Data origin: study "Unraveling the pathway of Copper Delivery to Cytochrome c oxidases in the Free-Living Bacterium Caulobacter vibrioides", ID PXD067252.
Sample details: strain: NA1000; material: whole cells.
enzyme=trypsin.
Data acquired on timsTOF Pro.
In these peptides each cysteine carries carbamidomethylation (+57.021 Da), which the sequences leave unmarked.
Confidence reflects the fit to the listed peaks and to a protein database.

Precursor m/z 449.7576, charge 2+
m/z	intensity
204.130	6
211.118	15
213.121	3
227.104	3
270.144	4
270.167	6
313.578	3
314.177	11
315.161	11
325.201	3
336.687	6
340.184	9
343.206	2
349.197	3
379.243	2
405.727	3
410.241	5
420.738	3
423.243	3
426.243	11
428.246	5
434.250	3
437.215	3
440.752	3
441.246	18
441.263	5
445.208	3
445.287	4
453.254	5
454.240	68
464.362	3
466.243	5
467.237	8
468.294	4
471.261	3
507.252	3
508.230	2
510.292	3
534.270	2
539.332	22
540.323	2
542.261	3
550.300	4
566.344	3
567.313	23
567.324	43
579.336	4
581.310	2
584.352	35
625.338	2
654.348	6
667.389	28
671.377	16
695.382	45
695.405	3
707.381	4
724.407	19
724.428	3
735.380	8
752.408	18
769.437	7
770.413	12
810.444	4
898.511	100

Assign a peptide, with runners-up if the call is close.
ARPELQGK
Confidence: confident

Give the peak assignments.
precursor+	898.51
b4+	454.24
b6+	695.38
b5+	567.32
a6+	667.39
a5+	539.33
a7+	724.41
b7+	752.41
precursor-NH3++	441.25
y6+	671.38
b2-NH3+	211.12
y3-NH3+	315.16
a4+	426.24
internal PEL	340.18
b7-NH3+	735.38
y6-NH3+	654.35
y2+	204.13
y4-NH3+	428.25
y7-NH3+	810.44
b5-NH3+	550.30
internal PE	227.10
precursor-H2O++	440.75
b4-NH3+	437.22
y7-NH3++	405.73
b3+	325.20

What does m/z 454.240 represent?
You are looking at b4+ at m/z 454.240, which corresponds to the first 4 residues (ARPE), charge 1+.

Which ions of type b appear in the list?
b3, b4, b5, b6 and b7.

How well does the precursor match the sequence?
The mass error is -2.9 ppm, as the calculated m/z is 449.7589.

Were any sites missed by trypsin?
Zero.